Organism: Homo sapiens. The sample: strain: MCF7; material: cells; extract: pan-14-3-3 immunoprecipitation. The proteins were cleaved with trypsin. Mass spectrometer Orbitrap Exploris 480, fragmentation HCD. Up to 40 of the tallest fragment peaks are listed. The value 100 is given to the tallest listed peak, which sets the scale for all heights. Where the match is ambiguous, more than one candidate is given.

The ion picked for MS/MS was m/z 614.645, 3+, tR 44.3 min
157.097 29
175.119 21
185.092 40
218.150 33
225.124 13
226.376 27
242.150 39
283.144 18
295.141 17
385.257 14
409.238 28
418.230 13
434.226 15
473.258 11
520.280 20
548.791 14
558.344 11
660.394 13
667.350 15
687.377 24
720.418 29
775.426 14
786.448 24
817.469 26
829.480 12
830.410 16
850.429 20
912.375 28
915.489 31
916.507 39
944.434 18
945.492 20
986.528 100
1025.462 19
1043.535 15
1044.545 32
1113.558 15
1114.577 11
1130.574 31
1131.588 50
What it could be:
#1 AASDIAMTELPPTHPIR + a sodium ion in place of a proton (+21.982 Da) (site open) [40%]
Fragment assignments:
  175.119 y1
  385.257 y3
  409.238 y7²⁺
  720.418 y6
  817.469 y7
  850.429 y15²⁺
  912.375 b9
  1025.462 b10